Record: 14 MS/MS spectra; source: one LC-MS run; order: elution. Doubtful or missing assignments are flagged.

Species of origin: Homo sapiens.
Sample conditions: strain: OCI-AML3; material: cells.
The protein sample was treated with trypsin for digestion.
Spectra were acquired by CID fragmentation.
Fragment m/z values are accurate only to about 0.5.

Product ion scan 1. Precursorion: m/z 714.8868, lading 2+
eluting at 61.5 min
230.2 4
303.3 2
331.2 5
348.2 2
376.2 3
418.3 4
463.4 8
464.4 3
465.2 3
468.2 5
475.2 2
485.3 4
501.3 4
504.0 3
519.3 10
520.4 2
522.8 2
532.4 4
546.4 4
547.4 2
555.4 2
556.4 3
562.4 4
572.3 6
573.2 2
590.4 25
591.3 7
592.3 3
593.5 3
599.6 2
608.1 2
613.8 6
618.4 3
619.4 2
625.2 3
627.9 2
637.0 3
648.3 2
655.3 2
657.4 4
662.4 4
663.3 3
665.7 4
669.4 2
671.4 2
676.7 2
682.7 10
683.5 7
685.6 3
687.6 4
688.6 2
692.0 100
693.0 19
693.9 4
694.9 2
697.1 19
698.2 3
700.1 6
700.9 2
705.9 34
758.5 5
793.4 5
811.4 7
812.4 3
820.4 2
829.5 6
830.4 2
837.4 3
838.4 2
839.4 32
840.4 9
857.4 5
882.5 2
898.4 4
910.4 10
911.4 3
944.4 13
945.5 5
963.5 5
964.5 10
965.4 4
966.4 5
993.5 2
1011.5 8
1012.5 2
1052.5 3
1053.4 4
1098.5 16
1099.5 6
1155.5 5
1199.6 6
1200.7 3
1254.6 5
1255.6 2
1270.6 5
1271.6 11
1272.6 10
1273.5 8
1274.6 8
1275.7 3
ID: [TMT6plex]-TSTAPAAS[Formyl]PNVR
How sure: probable, 85%
Close rivals: another sequence or form (outside chance, 15%)
PTMs: a TMT 6/10/11-plex tag on the N-terminus and formylation on S8
Elemental formula: C57[13C]4H102N17[15N]O21
Precursor mass error: +1.3 ppm
Explained intensity: 40%
Order not shown by the fragments: P5-A6, P9-N10
Annotated peaks:
303.3 a(1)
331.2 b(1)
418.3 b(2)
468.2 y(4)-NH3
485.3 y(4)
501.3 b(3)-H2O
519.3 b(3)
520.4 b(3) 13C
562.4 a(4)
572.3 b(4)-H2O
573.2 b(4)-H2O 13C
590.4 b(4)
591.3 b(4) 13C
669.4 b(5)-H2O
671.4 y(6)
705.9 precursor-H2O++
758.5 b(6)
811.4 b(7)-H2O
812.4 b(7)-H2O 13C
829.5 b(7)
830.4 b(7) 13C
839.4 y(8)
840.4 y(8) 13C
910.4 y(9)
911.4 y(9) 13C
944.4 b(8)
945.5 b(8) 13C
993.5 y(10)-H2O
1011.5 y(10)
1012.5 y(10) 13C
1098.5 y(11)
1099.5 y(11) 13C
1155.5 b(10)
1254.6 b(11)
1255.6 b(11) 13C

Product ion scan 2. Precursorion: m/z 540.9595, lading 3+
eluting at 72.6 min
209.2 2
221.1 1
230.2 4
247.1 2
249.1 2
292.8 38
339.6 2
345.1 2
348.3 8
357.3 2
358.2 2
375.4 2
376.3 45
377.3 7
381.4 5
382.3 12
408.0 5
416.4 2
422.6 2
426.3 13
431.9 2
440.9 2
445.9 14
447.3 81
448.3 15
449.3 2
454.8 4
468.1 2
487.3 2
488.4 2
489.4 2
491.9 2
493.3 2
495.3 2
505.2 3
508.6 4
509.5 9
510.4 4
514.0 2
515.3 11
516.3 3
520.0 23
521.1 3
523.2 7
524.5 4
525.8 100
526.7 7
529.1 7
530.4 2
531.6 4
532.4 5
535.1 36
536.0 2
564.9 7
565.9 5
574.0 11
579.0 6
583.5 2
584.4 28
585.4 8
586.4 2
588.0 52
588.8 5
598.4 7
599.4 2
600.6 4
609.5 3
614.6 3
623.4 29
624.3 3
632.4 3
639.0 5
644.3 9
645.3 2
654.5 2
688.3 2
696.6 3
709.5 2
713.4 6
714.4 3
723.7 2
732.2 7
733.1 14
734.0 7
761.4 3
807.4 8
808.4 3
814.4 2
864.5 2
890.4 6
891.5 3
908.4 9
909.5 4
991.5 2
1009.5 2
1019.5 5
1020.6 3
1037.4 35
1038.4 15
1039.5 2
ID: [TMT6plex]-DAVT[Formyl]YTEHAK[TMT6plex]
How sure: probable, 90%
PTMs: a TMT 6/10/11-plex tag on the N-terminus, formylation on T4 and a TMT 6/10/11-plex tag on K10
Elemental formula: C66[13C]8H115N15[15N]2O23
Precursor mass error: +0.4 ppm
Explained intensity: 57%
Order not shown by the fragments: none
Annotated peaks:
292.8 y(3)++
376.3 y(1)
377.3 y(1) 13C
416.4 b(2)
426.3 y(9)+++
445.9 b(6)-H2O++
447.3 y(2)
448.3 y(2) 13C
489.4 y(6)++
515.3 b(3)
516.3 b(3) 13C
535.1 precursor-H2O+++
584.4 y(3)
585.4 y(3) 13C
588.0 b(8)++
623.4 b(9)++
644.3 b(4)
645.3 b(4) 13C
713.4 y(4)
714.4 y(4) 13C
807.4 b(5)
808.4 b(5) 13C
814.4 y(5)
890.4 b(6)-H2O
891.5 b(6)-H2O 13C
908.4 b(6)
909.5 b(6) 13C
1019.5 b(7)-H2O
1020.6 b(7)-H2O 13C
1037.4 b(7)
1038.4 b(7) 13C

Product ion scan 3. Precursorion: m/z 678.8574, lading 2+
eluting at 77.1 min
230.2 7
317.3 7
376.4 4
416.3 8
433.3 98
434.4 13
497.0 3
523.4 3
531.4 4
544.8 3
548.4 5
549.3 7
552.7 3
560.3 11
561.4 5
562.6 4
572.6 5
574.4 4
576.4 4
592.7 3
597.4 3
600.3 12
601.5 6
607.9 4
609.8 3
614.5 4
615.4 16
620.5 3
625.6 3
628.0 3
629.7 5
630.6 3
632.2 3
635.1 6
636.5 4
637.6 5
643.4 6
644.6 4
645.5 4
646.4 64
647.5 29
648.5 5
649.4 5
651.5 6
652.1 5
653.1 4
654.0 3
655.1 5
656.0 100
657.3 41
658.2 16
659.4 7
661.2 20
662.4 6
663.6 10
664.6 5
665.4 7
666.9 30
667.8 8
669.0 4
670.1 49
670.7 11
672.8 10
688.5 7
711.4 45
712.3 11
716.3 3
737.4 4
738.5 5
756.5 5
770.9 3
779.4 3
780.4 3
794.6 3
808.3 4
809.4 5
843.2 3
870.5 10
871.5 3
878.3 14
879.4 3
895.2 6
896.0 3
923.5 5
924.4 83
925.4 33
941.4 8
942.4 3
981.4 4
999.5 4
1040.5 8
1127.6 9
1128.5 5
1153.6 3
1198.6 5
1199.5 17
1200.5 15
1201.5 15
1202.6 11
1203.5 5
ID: [TMT6plex]-SVS[Formyl]DYDGK[TMT6plex]
How sure: probable, 90%
PTMs: a TMT 6/10/11-plex tag on the N-terminus, formylation on S3 and a TMT 6/10/11-plex tag on K8
Elemental formula: C53[13C]8H95N11[15N]2O21
Precursor mass error: +2.1 ppm
Explained intensity: 44%
Order not shown by the fragments: S3-D4
Annotated peaks:
317.3 b(1)
376.4 y(1)
416.3 b(2)
433.3 y(2)
434.4 y(2) 13C
548.4 y(3)
646.4 b(4)
647.5 b(4) 13C
670.1 precursor-H2O++
670.7 precursor-NH3++
711.4 y(4)
712.3 y(4) 13C
808.3 y(5)-H2O
923.5 y(6)-H2O
924.4 b(6)
925.4 b(6) 13C
941.4 y(6)
942.4 y(6) 13C
981.4 b(7)
1040.5 y(7)

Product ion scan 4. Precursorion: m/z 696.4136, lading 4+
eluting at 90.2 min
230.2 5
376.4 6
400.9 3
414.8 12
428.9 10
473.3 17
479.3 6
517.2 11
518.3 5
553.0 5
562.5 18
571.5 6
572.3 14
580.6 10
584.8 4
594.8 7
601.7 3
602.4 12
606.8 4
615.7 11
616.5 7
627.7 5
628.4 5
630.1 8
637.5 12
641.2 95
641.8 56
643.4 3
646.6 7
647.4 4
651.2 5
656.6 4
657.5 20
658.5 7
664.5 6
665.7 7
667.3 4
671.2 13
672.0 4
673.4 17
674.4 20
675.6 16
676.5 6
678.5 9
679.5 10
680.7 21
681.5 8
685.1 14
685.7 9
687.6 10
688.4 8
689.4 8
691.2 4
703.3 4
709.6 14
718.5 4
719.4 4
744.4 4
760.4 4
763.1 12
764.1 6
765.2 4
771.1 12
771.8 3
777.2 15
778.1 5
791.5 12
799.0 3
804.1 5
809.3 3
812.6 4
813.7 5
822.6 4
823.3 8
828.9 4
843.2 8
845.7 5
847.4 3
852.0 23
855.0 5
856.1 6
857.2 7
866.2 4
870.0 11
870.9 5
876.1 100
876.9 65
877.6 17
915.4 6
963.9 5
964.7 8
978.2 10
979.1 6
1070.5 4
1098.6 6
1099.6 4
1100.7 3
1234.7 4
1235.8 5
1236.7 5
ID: no confident match

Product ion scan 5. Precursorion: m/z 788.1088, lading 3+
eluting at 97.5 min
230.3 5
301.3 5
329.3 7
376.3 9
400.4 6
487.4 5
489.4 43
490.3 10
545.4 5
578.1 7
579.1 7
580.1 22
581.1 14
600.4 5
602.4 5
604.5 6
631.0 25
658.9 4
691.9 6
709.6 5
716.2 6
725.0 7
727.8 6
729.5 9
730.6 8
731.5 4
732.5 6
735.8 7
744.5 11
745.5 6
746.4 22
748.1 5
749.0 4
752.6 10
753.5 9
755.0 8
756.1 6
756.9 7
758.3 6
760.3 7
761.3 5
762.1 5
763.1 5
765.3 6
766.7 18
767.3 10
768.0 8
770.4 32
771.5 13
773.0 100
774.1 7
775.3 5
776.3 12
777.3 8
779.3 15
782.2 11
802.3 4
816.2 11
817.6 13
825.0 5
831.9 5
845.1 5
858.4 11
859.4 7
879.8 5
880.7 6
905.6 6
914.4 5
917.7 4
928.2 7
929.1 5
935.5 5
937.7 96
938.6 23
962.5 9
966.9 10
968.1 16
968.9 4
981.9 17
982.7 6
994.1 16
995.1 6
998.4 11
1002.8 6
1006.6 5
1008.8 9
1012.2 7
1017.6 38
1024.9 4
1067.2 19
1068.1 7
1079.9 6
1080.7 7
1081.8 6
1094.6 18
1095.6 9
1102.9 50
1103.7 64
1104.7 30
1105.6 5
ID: [TMT6plex]-VASLEES[Formyl]EGNK[TMT6plex]QDLK[TMT6plex]
How sure: probable, 85%
Close rivals: another sequence or form (outside chance, 15%)
PTMs: a TMT 6/10/11-plex tag on the N-terminus, formylation on S7, a TMT 6/10/11-plex tag on K11 and a TMT 6/10/11-plex tag on K15
Elemental formula: C93[13C]12H175N22[15N]3O35
Precursor mass error: +2.1 ppm
Explained intensity: 28%
Order not shown by the fragments: S3-L4, S7-E8, G9-K11
Annotated peaks:
329.3 b(1)
376.3 y(1)
489.4 y(2)
490.3 y(2) 13C
600.4 b(4)
604.5 y(3)
631.0 y(7)++
729.5 b(5)
732.5 y(4)
782.2 precursor-H2O+++
816.2 b(11)++
817.6 y(10)++
858.4 b(6)
859.4 b(6) 13C
937.7 b(13)++
981.9 y(13)++
994.1 b(14)++
1008.8 y(14)-H2O++
1017.6 y(14)++

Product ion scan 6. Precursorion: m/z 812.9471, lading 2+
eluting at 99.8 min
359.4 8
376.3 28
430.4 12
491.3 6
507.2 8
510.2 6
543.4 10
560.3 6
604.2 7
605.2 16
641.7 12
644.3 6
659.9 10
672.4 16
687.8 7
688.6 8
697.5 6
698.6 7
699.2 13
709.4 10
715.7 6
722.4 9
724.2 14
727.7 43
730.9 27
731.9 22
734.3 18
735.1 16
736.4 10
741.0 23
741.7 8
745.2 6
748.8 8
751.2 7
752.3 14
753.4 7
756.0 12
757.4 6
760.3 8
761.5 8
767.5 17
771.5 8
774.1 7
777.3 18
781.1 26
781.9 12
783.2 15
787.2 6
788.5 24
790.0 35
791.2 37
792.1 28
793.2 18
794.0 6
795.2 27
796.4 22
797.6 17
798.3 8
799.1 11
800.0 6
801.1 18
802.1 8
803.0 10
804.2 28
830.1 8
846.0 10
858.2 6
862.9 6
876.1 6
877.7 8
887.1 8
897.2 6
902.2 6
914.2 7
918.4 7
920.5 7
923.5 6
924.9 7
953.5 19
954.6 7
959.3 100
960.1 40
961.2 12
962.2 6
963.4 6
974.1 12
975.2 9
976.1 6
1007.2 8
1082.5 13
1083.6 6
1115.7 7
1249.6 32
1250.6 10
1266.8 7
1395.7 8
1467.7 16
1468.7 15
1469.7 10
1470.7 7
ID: [TMT6plex]-EAIEGT[Formyl]YIDK[TMT6plex]
How sure: outside chance, 35%
Close rivals: another sequence or form (favoured, 65%)
Annotated peaks:
376.3 y(1)
430.4 b(2)
491.3 y(2)
543.4 b(3)
644.3 a(4)
672.4 b(4)
767.5 y(4)
804.2 precursor-H2O++
953.5 y(6)
954.6 y(6) 13C
1082.5 y(7)
1083.6 y(7) 13C
1249.6 b(9)
1250.6 b(9) 13C
1266.8 y(9)

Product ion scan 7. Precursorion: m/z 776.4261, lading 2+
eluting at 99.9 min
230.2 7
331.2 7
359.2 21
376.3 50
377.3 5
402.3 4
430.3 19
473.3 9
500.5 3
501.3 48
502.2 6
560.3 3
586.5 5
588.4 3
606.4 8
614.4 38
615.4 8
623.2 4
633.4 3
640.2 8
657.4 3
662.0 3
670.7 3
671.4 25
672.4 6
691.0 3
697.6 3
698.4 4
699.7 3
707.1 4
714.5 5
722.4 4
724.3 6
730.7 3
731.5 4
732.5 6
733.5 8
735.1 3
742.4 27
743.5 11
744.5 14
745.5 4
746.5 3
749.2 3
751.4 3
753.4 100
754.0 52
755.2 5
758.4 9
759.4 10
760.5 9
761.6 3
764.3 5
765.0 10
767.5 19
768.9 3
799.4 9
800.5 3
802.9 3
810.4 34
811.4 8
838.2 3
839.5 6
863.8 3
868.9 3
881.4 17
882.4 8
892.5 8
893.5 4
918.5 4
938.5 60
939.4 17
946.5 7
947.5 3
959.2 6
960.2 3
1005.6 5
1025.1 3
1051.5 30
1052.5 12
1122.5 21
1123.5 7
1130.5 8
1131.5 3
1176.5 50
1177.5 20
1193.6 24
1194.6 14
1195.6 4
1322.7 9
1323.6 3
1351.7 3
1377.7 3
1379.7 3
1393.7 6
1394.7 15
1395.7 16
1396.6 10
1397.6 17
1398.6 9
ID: [TMT6plex]-EAALGAGFS[Formyl]DK[TMT6plex]
How sure: probable, 85%
Close rivals: another sequence or form (outside chance, 15%)
PTMs: a TMT 6/10/11-plex tag on the N-terminus, formylation on S9 and a TMT 6/10/11-plex tag on K11
Elemental formula: C63[13C]8H112N14[15N]2O22
Precursor mass error: +2.0 ppm
Explained intensity: 66%
Order not shown by the fragments: S9-D10
Annotated peaks:
331.2 a(1)
359.2 b(1)
376.3 y(1)
377.3 y(1) 13C
402.3 a(2)
430.3 b(2)
473.3 a(3) or y(2)-H2O
501.3 b(3)
502.2 b(3) 13C
606.4 y(3)
614.4 b(4)
615.4 b(4) 13C
671.4 b(5)
672.4 b(5) 13C
742.4 b(6)
743.5 b(6) 13C
753.4 y(4)
767.5 precursor-H2O++
799.4 b(7)
800.5 b(7) 13C
810.4 y(5)
811.4 y(5) 13C
881.4 y(6)
882.4 y(6) 13C
918.5 a(8)
938.5 y(7)
939.4 y(7) 13C
946.5 b(8)
947.5 b(8) 13C
1051.5 y(8)
1052.5 y(8) 13C
1122.5 y(9)
1123.5 y(9) 13C
1176.5 b(10)
1177.5 b(10) 13C
1193.6 y(10)
1194.6 y(10) 13C

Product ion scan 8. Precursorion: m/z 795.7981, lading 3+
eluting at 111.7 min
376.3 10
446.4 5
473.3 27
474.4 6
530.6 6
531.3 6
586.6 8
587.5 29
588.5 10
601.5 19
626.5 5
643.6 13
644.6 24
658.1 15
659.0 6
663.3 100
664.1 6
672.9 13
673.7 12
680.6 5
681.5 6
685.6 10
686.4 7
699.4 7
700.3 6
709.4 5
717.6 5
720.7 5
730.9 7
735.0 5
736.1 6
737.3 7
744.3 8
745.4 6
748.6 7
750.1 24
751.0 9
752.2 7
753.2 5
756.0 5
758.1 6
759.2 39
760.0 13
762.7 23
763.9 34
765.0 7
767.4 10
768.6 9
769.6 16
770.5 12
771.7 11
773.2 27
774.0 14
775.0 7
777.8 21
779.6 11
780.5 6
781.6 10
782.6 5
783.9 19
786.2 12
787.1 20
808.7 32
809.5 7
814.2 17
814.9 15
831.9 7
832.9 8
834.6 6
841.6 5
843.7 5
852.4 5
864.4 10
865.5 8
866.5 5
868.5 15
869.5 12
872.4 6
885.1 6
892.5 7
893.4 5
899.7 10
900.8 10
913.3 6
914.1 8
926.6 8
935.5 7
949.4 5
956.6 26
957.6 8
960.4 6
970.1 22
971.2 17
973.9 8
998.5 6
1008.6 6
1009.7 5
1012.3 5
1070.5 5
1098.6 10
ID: [TMT6plex]-GSPLRFDGRVVLVTGAGAGLGR selected as M+1
How sure: secure, 98%
PTMs: a TMT 6/10/11-plex tag on the N-terminus
Elemental formula: C102[13C]4H179N32[15N]O29
Explained intensity: 21%
Order not shown by the fragments: G1-L4, R5-G8, R9-V10, V11-L12, G15-G17, A18-R22
Annotated peaks:
658.1 y(8)
659.0 y(8) 13C
663.3 y(14)++
759.2 y(9)
760.0 y(9) 13C
763.9 b(12)++
900.8 y(18)++
956.6 b(17)++
1070.5 y(12)

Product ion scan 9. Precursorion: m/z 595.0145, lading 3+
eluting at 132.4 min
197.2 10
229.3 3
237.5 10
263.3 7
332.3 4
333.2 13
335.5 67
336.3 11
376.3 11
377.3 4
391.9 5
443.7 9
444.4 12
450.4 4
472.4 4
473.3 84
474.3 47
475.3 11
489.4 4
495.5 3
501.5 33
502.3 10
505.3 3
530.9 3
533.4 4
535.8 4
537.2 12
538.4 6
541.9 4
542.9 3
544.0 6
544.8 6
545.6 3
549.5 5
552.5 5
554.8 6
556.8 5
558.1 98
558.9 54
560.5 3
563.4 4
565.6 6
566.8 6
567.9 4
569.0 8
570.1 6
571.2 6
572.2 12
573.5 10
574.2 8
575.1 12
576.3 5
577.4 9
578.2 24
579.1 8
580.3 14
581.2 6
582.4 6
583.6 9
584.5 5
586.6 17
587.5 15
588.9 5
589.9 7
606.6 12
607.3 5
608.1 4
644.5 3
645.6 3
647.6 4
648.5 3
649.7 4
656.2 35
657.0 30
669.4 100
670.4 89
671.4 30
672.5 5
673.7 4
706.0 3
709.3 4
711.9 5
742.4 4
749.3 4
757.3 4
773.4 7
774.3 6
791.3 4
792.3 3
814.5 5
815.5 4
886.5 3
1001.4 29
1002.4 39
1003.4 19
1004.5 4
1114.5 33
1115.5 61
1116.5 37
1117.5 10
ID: unassigned

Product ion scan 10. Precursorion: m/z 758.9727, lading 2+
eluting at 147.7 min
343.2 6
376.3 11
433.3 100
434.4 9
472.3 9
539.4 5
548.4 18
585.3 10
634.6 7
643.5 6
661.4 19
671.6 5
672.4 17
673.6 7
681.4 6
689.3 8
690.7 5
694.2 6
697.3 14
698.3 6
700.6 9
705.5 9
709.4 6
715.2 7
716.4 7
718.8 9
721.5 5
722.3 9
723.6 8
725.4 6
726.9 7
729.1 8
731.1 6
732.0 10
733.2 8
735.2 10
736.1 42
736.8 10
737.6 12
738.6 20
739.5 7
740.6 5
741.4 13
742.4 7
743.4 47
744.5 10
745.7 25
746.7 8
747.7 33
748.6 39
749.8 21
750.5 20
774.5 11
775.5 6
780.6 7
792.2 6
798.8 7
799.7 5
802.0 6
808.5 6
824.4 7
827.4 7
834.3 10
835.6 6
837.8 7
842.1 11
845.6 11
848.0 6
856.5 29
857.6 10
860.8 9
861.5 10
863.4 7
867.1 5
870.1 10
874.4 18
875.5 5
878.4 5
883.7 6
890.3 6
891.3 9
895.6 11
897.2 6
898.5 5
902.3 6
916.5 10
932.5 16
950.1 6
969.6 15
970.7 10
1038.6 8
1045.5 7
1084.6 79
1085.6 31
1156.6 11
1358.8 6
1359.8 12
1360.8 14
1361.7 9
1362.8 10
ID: [TMT6plex]-LT[Formyl]LSALLDGK[TMT6plex]
How sure: uncertain, 45%
Close rivals: [TMT6plex]-LT[Formyl]LSALIDGK[TMT6plex] (uncertain, 45%)
The I/L forms fit the peaks equally well.
Annotated peaks for the first candidate:
343.2 b(1)
376.3 y(1)
433.3 y(2)
434.4 y(2) 13C
472.3 b(2)
548.4 y(3)
585.3 b(3)
661.4 y(4)
672.4 b(4)
725.4 b(5)-H2O
743.4 b(5)
744.5 b(5) 13C
774.5 y(5)
775.5 y(5) 13C
845.6 y(6)
856.5 b(6)
857.6 b(6) 13C
932.5 y(7)
969.6 b(7)
970.7 b(7) 13C
1045.5 y(8)
1084.6 b(8)
1085.6 b(8) 13C

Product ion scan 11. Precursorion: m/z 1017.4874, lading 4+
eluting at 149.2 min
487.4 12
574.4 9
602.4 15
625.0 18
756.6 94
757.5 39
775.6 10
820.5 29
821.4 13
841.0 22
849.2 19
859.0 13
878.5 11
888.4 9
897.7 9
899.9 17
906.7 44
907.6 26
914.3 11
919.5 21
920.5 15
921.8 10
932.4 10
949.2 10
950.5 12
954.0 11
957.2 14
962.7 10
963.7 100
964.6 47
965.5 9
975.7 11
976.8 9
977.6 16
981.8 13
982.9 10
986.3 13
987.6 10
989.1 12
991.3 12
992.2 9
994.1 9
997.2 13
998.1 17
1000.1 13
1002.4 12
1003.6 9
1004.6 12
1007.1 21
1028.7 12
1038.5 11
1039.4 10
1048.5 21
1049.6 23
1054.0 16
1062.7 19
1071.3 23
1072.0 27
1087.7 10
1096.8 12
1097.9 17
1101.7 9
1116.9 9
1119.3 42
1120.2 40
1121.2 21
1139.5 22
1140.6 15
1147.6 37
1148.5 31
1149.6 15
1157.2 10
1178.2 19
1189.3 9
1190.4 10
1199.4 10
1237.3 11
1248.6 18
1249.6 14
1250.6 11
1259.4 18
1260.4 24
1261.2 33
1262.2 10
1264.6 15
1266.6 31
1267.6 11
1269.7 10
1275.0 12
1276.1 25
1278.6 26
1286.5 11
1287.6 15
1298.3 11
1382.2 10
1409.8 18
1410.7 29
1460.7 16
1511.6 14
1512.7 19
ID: [TMT6plex]-IYEGQVEVTGDEYN[Deamidated]VESIDGQPGAFTC[Carbamidomethyl]YLDAGLAR
How sure: uncertain, 50%
Close rivals: [TMT6plex]-IYEGQVEVTGDEYNVESIDGQPGAFTC[Carbamidomethyl]YLDAGLAR selected as M+1 (outside chance, 25%); [TMT6plex]-IYEGQ[Deamidated]VEVTGDEYNVESIDGQPGAFTC[Carbamidomethyl]YLDAGLAR (outside chance, 15%); another sequence or form (outside chance, 10%)
Annotated peaks for the first candidate:
487.4 y(5)
602.4 y(6)
756.6 y(14)++
820.5 b(5)
821.4 b(5) 13C
878.5 y(8)
906.7 y(17)++
919.5 b(6)
920.5 b(6) 13C
1038.5 y(9)
1048.5 b(7)
1071.3 y(20)++
1072.0 b(17)++
1139.5 y(10)
1140.6 y(10) 13C
1147.6 b(8)
1148.5 b(8) 13C
1178.2 y(22)++
1248.6 b(9)
1249.6 b(9) 13C
1278.6 b(21)++
1286.5 y(11)
1460.7 y(27)++

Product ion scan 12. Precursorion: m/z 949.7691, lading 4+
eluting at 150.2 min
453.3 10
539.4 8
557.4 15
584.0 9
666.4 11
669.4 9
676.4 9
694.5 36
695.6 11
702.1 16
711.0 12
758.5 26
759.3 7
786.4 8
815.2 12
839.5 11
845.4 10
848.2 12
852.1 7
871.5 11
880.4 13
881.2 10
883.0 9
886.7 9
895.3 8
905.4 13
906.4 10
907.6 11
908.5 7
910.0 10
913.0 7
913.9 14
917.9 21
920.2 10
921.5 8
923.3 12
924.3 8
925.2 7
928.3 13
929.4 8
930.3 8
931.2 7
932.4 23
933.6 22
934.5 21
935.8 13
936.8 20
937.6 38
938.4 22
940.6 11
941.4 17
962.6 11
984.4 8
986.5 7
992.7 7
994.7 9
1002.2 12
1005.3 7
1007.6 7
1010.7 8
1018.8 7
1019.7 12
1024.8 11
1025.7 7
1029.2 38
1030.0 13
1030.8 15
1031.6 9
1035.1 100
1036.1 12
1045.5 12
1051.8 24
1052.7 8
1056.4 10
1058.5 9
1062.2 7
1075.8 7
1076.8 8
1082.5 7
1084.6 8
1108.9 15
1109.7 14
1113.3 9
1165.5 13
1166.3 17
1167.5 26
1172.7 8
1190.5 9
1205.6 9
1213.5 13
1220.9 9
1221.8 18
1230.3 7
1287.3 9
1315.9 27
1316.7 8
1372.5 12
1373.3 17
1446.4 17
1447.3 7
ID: [TMT6plex]-IITHPNFNGNT[Formyl]LDNDIMLIK[TMT6plex]LSSPATLNSR
How sure: probable, 85%
Close rivals: another sequence or form (outside chance, 15%)
PTMs: a TMT 6/10/11-plex tag on the N-terminus, formylation on T11 and a TMT 6/10/11-plex tag on K20
Elemental formula: C161[13C]8H277N43[15N]2O51S
Precursor mass error: +2.1 ppm
Explained intensity: 35%
Order not shown by the fragments: I1-T3, P5-N6, F7-N8, T11-D13, I16-M17, L18-K20, P24-R30
Annotated peaks:
453.3 b(6)++
539.4 b(3)-H2O
557.4 b(3)
584.0 b(8)++
669.4 b(10)++
676.4 b(4)-H2O
694.5 b(4)
695.6 b(4) 13C
758.5 y(7)
759.3 y(7) 13C
845.4 y(8)
848.2 b(13)++
932.4 y(9)
962.6 b(15)++
994.7 y(16)++
1029.2 y(26)-H2O+++ or y(26)-NH3+++
1035.1 y(26)+++
1045.5 y(10)
1051.8 y(17)++
1084.6 b(17)++
1205.6 b(9)-H2O
1230.3 y(20)++
1287.3 y(21)++
1315.9 y(22)++
1446.4 y(24)++

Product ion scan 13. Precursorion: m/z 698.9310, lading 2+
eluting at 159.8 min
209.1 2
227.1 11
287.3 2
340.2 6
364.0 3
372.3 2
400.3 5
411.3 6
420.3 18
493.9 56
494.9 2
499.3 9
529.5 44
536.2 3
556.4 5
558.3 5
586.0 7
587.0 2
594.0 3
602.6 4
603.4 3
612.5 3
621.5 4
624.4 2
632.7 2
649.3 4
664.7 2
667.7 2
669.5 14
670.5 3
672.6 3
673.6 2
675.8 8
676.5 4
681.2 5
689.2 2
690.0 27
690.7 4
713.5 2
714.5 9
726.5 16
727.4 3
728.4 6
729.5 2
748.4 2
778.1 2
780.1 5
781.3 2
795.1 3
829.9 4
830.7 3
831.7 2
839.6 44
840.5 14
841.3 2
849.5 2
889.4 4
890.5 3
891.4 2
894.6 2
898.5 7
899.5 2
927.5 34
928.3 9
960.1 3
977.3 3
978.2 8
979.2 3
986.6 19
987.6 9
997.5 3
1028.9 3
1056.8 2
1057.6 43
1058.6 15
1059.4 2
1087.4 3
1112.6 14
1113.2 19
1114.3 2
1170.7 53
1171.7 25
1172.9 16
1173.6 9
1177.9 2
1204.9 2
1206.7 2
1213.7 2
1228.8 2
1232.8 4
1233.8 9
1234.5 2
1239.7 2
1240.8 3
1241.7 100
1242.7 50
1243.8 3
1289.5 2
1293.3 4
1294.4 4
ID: [TMT6plex]-GLVGIGLFALAH
How sure: secure, 99%
PTMs: a TMT 6/10/11-plex tag on the N-terminus
Elemental formula: C64[13C]4H110N15[15N]O15
Precursor mass error: +2.4 ppm
Explained intensity: 55%
Order not shown by the fragments: none
Annotated peaks:
209.1 y(2)-H2O
227.1 y(2)
287.3 b(1)
340.2 y(3)
372.3 a(2)
400.3 b(2)
411.3 y(4)
499.3 b(3)
556.4 b(4)
558.3 y(5)
669.5 b(5)
670.5 b(5) 13C
690.0 precursor-H2O++
726.5 b(6)
727.4 b(6) 13C
728.4 y(7)
729.5 y(7) 13C
839.6 b(7)
840.5 b(7) 13C
898.5 y(9)
899.5 y(9) 13C
986.6 b(8)
987.6 b(8) 13C
997.5 y(10)
1057.6 b(9)
1058.6 b(9) 13C
1170.7 b(10)
1171.7 b(10) 13C
1241.7 b(11)
1242.7 b(11) 13C

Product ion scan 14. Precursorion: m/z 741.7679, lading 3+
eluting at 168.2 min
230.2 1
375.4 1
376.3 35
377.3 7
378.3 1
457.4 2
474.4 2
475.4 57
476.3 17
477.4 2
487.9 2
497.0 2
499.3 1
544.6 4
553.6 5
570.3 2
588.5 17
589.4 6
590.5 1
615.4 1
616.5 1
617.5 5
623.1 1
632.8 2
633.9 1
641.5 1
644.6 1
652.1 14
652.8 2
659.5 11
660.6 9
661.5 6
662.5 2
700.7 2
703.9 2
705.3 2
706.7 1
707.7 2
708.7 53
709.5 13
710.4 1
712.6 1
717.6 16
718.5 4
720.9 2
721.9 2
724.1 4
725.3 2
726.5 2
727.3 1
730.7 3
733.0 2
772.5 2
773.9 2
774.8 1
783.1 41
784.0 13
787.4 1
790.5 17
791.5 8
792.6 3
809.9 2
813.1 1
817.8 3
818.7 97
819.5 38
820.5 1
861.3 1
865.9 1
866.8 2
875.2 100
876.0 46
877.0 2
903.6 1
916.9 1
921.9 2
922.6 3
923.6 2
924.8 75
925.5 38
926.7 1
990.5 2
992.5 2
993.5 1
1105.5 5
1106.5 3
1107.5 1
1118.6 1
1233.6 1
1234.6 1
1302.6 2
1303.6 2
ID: [TMT6plex]-AVVYS[Formyl]NTIQSIMAIVK[TMT6plex]
How sure: outside chance, 25%
Close rivals: [TMT6plex]-AVVYSNT[Formyl]IQSIMAIVK[TMT6plex] (outside chance, 15%); another sequence or form (uncertain, 60%)
Localization is not certain.
Annotated peaks for the first candidate:
376.3 y(1)
377.3 y(1) 13C
475.4 y(2)
476.3 y(2) 13C
553.6 b(8)++
588.5 y(3)
589.4 y(3) 13C
617.5 b(9)++
652.1 b(10)-H2O++
659.5 y(4)
662.5 b(4)
708.7 b(11)-H2O++
717.6 b(11)++
724.1 y(11)++
773.9 b(12)-H2O++
783.1 b(12)++
790.5 y(5)
791.5 y(5) 13C
818.7 b(13)++
875.2 b(14)++
924.8 b(15)++
1105.5 b(8)
1106.5 b(8) 13C